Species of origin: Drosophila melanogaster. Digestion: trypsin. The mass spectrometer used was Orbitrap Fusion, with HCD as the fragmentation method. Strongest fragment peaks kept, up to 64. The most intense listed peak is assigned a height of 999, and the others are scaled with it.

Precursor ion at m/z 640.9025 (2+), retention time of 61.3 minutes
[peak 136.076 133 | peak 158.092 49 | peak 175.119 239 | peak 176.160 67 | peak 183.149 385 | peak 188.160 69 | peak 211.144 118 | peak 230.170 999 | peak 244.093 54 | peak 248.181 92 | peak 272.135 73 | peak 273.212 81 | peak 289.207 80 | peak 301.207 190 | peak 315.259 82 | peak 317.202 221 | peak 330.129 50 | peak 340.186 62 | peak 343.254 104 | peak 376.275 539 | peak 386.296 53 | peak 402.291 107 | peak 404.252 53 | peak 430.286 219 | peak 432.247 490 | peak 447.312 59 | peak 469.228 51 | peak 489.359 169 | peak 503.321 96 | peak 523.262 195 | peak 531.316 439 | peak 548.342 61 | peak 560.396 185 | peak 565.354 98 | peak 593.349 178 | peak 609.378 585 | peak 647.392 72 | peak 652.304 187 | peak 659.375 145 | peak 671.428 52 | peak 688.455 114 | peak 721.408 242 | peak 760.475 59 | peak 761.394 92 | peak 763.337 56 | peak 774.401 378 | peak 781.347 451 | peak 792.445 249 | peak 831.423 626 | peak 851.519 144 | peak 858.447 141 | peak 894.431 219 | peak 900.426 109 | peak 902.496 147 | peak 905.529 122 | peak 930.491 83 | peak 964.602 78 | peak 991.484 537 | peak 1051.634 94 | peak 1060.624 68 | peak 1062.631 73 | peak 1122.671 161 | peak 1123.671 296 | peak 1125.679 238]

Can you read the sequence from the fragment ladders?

Precursor: m/z 640.9025; charge: 2+; neutral mass: 1279.790 Da.

y series | from C-terminus | start H2O + H+ (19.018):
y1 376.275: +357.257 = K(+229.16)
y2 489.359: +113.084 = L/I
y3 560.396: +71.037 = A
y4 688.455: +128.059 = Q
y5 851.519: +163.064 = Y
y6 964.602: +113.083 = L/I
Last y ion to whole peptide (MH+): 316.20 = S with the terminal +229.16

The b series is read from the N-terminus and starts from a proton (1.007):
b1 317.202: +316.195 = S with the terminal +229.16
b2 430.286: +113.084 = L/I
b3 593.349: +163.063 = Y
b4 721.408: +128.059 = Q
b5 792.445: +71.037 = A
b6 905.529: +113.084 = L/I
The whole peptide (MH+ - H2O) lies 357.26 above the last b ion, matching K(+229.16)

The spectrum is assigned to [TMT6plex]-SLYQAIK[TMT6plex], calculated mass 1279.791 Da. The ladders do not distinguish L from I.

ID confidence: almost certain
Fragment ions: immonium Y 136.076 | whole tag 230.170 | a1 289.207 | b1 317.202 | y1 376.275 | a2 402.291 | b2 430.286 | y2 489.359 | y3 560.396 | a3 565.354 | b3 593.349 | y4-17 671.428 | y4 688.455 | b4 721.408 | b5 792.445 | y5 851.519 | b6 905.529 | y6 964.602
Another precursor seems to contribute: [TMT6plex]-AMVQDGVPIEEAYNR/3 at m/z 640.99, with y1 175.119 | b2 432.247 | y4 523.262 | b3 531.316 | y5 652.304 | b4 659.375 | b5 774.401 | y6 781.347 | b6 831.423 | y7 894.431 | b7 930.491 | y8 991.484